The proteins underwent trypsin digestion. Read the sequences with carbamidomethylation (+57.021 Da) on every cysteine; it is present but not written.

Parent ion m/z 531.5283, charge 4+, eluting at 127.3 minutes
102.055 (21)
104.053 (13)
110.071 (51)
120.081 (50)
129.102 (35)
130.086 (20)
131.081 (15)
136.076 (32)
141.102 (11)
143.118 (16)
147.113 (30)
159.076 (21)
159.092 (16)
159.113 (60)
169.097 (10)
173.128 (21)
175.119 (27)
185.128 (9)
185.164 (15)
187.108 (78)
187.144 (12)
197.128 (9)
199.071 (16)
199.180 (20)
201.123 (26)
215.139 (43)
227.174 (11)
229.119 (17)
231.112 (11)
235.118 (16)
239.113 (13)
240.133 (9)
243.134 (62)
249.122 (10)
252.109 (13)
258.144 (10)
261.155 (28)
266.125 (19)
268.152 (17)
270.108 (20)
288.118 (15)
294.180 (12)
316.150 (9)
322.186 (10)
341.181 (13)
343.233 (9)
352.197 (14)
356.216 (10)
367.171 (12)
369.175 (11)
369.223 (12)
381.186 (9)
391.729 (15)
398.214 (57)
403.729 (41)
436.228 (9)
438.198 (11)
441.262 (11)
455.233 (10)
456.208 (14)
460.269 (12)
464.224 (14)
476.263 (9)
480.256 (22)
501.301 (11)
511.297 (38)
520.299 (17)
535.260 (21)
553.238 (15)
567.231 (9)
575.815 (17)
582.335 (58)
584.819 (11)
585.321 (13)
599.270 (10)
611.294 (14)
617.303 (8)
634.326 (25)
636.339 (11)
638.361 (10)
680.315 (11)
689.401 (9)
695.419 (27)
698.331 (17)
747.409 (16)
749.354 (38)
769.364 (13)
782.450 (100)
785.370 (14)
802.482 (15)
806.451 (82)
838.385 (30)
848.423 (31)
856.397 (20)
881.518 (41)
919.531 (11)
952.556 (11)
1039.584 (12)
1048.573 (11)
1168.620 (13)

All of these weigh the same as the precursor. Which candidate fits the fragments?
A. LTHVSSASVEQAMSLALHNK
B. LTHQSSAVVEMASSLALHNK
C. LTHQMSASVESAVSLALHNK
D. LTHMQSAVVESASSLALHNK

Choose C, LTHQMSASVESAVSLALHNK. Compare the matched b and y ions: 11 for A, 12 for B, 23 for C and 14 for D.

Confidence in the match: 99%
Annotated peaks: 147.113 = y1; 261.155 = y2; 131.081 = y2^2; 398.214 = y3; 511.297 = y4; 582.335 = y5; 695.419 = y6; 782.450 = y7; 391.729 = y7^2; 881.518 = y8; 441.262 = y8^2; 952.556 = y9; 1039.584 = y10; 520.299 = y10^2; 1168.620 = y11; 584.819 = y11^2; 215.139 = b2; 352.197 = b3; 480.256 = b4; 611.294 = b5; 698.331 = b6; 769.364 = b7; 856.397 = b8; 129.102 = y1-H2O; 130.086 = y1-NH3; 381.186 = y3-NH3; 575.815 = y11-H2O^2; 197.128 = b2-H2O; 680.315 = b6-H2O; 838.385 = b8-H2O; 187.144 = a2; 240.133 = internal-ASV-H2O; 258.144 = internal-ASV; 270.108 = internal-ESA-H2O; 288.118 = internal-ESA; 316.150 = internal-SVE; 322.186 = internal-ALH; 367.171 = internal-THQ; 436.228 = internal-ALHN; 102.055 = E immonium; 104.053 = M immonium; 110.071 = H immonium; 585.321 = y11^2 isotope